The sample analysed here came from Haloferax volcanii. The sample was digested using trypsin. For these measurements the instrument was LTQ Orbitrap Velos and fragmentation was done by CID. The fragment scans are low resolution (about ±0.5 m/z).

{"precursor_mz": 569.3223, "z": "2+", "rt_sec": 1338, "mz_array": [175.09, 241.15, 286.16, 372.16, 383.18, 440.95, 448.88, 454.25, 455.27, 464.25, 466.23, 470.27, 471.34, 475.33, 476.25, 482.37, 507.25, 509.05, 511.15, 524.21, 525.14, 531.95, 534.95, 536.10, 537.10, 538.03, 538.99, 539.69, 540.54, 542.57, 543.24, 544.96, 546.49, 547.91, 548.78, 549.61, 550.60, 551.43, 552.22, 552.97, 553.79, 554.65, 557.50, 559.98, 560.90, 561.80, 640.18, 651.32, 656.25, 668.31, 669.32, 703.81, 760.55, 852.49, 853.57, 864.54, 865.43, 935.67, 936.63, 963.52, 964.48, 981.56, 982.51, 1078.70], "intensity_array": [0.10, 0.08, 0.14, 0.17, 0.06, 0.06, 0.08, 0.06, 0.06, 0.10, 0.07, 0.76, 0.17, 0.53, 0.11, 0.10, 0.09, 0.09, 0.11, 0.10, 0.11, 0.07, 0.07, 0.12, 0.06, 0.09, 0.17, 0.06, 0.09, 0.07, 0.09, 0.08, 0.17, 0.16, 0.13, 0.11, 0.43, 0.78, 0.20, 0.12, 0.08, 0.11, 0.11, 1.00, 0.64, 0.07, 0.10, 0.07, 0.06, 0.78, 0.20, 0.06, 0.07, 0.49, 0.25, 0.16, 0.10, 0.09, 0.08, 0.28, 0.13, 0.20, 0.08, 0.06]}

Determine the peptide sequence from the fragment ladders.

The neutral mass of the precursor (m/z 569.3223, 2+) is 1136.630 Da.

The y ladder begins at 19.018 (water plus a proton) and is read from the C-terminus:
y1 175.09: +156.07 = R
y 470.27: +295.18 = a stretch that the mass alone does not identify
y 656.25: +185.98 = a gap, perhaps W, or A + D, or E + G, or S + V
y 852.49: +196.24 = a gap, perhaps P + V
y 981.56: +129.07 = E
Whole peptide (MH+) minus the last y ion: 156.08 = R

Beginning at a proton (1.007), read the b ions from the N-terminus:
b2 286.16: +285.15 = a gap, perhaps E + R, or V + W
b3 383.18: +97.02 = P
b 668.31: +285.13 = a gap, perhaps E + R, or V + W
b 864.54: +196.23 = a gap, perhaps P + V
b 963.52: +98.98 = V
Mass difference, last b ion to MH+ minus H2O: 156.11 = R

Joining the ladders at b 383.18 and y 656.25: 99.21 = V

Reading, N- to C-terminus: REPV[gap 185.98][gap 196.23]VR (unresolved stretches are given as masses).

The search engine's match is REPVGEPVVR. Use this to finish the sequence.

185.98 Da is GE, whose residues add up to 186.064.
196.23 Da is PV, whose residues add up to 196.121.
Its calculated mass is 1136.630 Da, and the precursor gives 1136.630.

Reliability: near certain, 99%
Fragment matches:
175.09 → y1
470.27 → y4
656.25 → y6
852.49 → y8
981.56 → y9
286.16 → b2
383.18 → b3
668.31 → b6
864.54 → b8
963.52 → b9
464.25 → b4-H2O
651.32 → b6-NH3
454.25 → a4
559.98 → p-H2O++
471.34 → y4 isotope
669.32 → b6 isotope
853.57 → y8 isotope
865.43 → b8 isotope
982.51 → y9 isotope